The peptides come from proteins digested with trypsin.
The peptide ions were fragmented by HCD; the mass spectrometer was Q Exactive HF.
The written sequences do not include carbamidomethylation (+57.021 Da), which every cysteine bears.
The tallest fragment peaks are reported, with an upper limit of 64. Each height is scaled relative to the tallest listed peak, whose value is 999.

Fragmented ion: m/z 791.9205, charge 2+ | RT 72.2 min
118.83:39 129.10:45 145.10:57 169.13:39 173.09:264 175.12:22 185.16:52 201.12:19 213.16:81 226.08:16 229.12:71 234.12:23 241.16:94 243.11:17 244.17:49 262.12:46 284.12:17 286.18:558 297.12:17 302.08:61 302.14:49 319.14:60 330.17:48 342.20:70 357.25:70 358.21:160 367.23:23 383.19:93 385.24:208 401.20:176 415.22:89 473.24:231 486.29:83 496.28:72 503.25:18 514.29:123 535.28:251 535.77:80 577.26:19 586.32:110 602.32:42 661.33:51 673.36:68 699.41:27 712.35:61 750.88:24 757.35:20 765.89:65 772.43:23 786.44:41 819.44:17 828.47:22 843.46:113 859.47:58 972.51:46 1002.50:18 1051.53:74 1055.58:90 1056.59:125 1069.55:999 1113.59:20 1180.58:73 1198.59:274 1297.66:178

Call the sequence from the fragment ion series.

Precursor: m/z 791.9205; charge: 2+; neutral mass: 1581.826 Da.

y ions: C-terminus first, starting mass water plus a proton (19.018):
y2 244.17: +225.15 = a gap that fits K + P (order open)
y 358.21: +114.04 = a mass that would fit N, or G + G
y 473.24: +115.03 = a mass that would fit D
y 586.32: +113.08 = L/I
y 699.41: +113.09 = L/I
y 786.44: +87.03 = S
y 843.46: +57.02 = G
y 972.51: +129.05 = E
y 1069.55: +97.04 = P
y 1198.59: +129.04 = E
y 1297.66: +99.07 = V
From the last y ion to the whole peptide (MH+): 285.17 = residues not identified by this step

The b-ion series, read from the N-terminus, with a start of 1.007 (one proton):
b2 173.09: +172.08 = a gap that fits A + T (order open)
b3 286.18: +113.09 = L/I
b4 385.24: +99.06 = V
b5 514.29: +129.05 = E

Result: (172.08 Da)LVEPEGSLL(115.03 Da)(114.04 Da)(225.15 Da), incomplete where a mass is shown. Mass does not tell L from I, so L stands for either.

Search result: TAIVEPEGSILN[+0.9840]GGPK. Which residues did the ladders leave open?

The gap of 172.08 is TA, calculated 172.085.
The gap of 115.03 is N[+0.9840], calculated 115.027.
The gap of 114.04 is GG, calculated 114.043.
The gap of 225.15 is PK, calculated 225.148.
The peptide's calculated mass is 1581.825 Da.

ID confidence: almost certain
What each peak is: 129.10 (y1-H2O) | 145.10 (a2) | 173.09 (b2) | 185.16 (int. IV-CO) | 201.12 (int. SI) | 213.16 (int. IV) | 229.12 (int. VE) | 244.17 (y2) | 284.12 (int. PEG) | 286.18 (b3) | 342.20 (int. IVE) | 357.25 (a4) | 358.21 (y4) | 367.23 (b4-H2O) | 385.24 (b4) | 473.24 (y5) | 486.29 (a5) | 496.28 (b5-H2O) | 514.29 (b5) | 535.28 (y11++) | 586.32 (y6) | 699.41 (y7) | 786.44 (y8) | 843.46 (y9) | 972.51 (y10) | 1069.55 (y11) | 1180.58 (y12-H2O) | 1198.59 (y12) | 1297.66 (y13)